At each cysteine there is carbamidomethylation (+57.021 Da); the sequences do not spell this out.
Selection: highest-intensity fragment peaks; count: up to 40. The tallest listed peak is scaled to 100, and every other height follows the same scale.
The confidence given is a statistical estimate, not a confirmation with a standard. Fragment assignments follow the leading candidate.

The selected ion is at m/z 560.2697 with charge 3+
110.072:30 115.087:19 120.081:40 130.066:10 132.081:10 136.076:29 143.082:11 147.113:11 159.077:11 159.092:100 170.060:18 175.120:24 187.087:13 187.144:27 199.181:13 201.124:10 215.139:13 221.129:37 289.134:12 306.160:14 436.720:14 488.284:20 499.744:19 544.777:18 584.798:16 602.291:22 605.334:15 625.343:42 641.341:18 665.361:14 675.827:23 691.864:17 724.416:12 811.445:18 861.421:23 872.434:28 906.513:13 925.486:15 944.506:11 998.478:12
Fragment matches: y1 +R (175.120), y4 +AIE (488.284), y5 +H (625.343), y6 +V (724.416), y7 +S (811.445), y8 +N (925.486), y9²⁺ +Y (544.777), y10²⁺ +D (602.291), y11²⁺ +F (675.827), b2 +AA (143.082), a2 (115.087), H immonium (110.072), F immonium (120.081), Y immonium (136.076), W immonium (159.092)
Sequence: AAWFDYNSVHAIER 0.99
Modifications: none; Elemental formula: C77H107N21O22; Monoisotopic mass: 1677.7900 Da; Precursor error: -1.6 ppm; Share of listed intensity explained: 52%; Backbone bonds with an ion: 10 of 13; Precursor neutral mass: 1677.787 Da; Specificity: one end was not made by the enzyme; Residues the ladder does not order: A11-E13

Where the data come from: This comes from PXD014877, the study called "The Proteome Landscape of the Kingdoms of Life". The sample: organism: Gallus gallus; fraction: high-pH fraction 7. The digestion used trypsin. MS2 spectra: HCD, acquired on Q Exactive.